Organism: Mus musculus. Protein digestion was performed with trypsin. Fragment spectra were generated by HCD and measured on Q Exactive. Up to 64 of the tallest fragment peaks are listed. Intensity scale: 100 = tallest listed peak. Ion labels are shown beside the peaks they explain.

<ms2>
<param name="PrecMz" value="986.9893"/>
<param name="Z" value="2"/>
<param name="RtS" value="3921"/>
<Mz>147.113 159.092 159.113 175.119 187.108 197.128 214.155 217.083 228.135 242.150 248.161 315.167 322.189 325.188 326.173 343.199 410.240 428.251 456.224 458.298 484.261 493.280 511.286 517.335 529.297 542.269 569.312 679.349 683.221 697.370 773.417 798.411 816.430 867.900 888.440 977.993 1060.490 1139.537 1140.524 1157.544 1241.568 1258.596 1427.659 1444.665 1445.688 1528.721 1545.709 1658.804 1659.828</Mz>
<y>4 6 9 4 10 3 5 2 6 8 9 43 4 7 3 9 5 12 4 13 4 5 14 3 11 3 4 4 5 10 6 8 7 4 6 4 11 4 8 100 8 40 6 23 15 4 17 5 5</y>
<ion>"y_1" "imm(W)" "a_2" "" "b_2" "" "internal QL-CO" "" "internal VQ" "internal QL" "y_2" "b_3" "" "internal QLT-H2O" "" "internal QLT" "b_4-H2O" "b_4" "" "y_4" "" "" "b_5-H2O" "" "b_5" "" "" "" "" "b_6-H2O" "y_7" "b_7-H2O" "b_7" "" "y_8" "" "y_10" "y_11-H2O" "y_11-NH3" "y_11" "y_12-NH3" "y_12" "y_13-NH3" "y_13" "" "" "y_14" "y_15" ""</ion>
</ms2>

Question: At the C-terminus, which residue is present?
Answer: Lysine, i.e. K.

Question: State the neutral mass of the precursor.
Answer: 1971.964 Da, found by subtracting 1.00728 from the m/z and multiplying the difference by 2.

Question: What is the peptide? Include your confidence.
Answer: SVQLTWTPGDDNNSPITK
Certainty: 0.99

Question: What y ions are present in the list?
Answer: y1, y2, y4, y7, y8, y10, y11, y12, y13, y14 and y15.

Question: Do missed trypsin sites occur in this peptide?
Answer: None.

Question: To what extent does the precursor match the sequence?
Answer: By calculation the m/z is 986.9842, which means an error of +5.2 ppm.